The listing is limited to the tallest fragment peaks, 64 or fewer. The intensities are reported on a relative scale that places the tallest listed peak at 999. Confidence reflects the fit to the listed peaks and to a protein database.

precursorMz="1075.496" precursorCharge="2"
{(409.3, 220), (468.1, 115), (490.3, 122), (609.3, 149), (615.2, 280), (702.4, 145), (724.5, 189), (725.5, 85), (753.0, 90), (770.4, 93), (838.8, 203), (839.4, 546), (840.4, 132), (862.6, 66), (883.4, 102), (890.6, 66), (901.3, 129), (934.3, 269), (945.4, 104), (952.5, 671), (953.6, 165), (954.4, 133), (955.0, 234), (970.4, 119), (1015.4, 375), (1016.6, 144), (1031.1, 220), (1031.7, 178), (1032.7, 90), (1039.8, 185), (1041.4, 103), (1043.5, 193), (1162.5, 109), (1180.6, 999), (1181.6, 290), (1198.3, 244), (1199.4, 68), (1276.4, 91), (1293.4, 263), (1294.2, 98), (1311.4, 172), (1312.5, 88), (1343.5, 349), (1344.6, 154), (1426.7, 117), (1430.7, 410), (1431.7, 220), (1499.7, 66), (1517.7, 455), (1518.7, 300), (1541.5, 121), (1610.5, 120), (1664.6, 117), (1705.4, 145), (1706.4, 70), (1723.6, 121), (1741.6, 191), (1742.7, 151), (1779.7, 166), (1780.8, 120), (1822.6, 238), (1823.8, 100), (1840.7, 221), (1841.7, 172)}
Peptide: ELQDM[Oxidation]SSYDLLDDSIVYK, very strong, 99%
Mods: oxidation on M5
Molecular formula: C93H144N20O36S
Protein match: DNA integrity scanning protein DisA (disA, P37573)
Protein positions: 258-275
Measured neutral mass: 2148.977 Da
Order not shown by the fragments: E1-Q3, D9-L10, S14-I15, Y17-K18
Interpreted peaks: 409.3: y3 | 468.1: b4-18 | 609.3: y5 | 615.2: b5-18 | 702.4: b6-18 | 724.5: y6 | 725.5: y6+i | 839.4: y7 | 840.4: y7+i | 890.6: y15^2 | 952.5: y8 | 953.6: y8+i | 970.4: b8 | 1180.6: y10 | 1181.6: y10+i | 1198.3: b10 | 1199.4: b10+i | 1311.4: b11 | 1312.5: b11+i | 1343.5: y11 | 1344.6: y11+i | 1426.7: b12 | 1430.7: y12 | 1431.7: y12+i | 1499.7: y13-18 | 1517.7: y13 | 1518.7: y13+i | 1541.5: b13 | 1610.5: b14-18 | 1664.6: y14 | 1723.6: b15-18 | 1741.6: b15 | 1742.7: b15+i | 1779.7: y15 | 1780.8: y15+i | 1822.6: b16-18 | 1840.7: b16 | 1841.7: b16+i

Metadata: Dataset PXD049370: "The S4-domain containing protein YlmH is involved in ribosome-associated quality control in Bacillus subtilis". Species: Bacillus subtilis subsp. subtilis str. 168. Experimental condition: strain: 168; material: cells; medium: LB; extract: anti-FLAG affinity pull-down, in-gel tryptic digest. The protease here was trypsin. The spectra were recorded on Q Exactive Plus. Fragments were measured at unit resolution, so match them within 0.5 m/z.